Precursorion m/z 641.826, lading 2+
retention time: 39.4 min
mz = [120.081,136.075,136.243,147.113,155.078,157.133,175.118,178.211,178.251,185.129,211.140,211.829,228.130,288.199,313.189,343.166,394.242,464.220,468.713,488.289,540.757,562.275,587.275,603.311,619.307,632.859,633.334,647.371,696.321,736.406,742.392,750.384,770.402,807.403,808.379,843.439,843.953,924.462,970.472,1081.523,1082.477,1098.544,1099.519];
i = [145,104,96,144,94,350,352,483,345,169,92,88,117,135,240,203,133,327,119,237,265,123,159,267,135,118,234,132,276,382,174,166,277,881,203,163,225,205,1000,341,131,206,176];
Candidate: ALQYGFDVVDR (0.99)
Elemental formula: C58H87N15O18; Calculated monoisotopic mass: 1281.6354 Da; Share of listed intensity explained: 43%; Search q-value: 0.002; Observed mass: 1281.637 Da; Specificity: one end was not made by the enzyme
Explained peaks:
ion	m/z
imm F	120.081
imm Y	136.075
a2	157.133
y1	175.118
b2	185.129
b3	313.189
y4	488.289
y9-18^2	540.757
y5	603.311
y6	750.384
y7	807.403
y8	970.472
y9	1098.544

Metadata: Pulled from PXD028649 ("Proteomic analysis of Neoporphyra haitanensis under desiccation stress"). Organism of origin: Pyropia haitanensis. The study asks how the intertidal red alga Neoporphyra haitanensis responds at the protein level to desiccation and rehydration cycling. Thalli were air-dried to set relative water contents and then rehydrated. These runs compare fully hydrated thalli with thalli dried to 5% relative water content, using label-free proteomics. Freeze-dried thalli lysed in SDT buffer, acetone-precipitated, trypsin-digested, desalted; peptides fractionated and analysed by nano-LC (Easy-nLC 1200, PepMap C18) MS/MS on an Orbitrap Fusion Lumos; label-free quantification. Peptides were generated by digestion with trypsin. The instrument was Orbitrap Fusion Lumos, and the fragmentation method was HCD.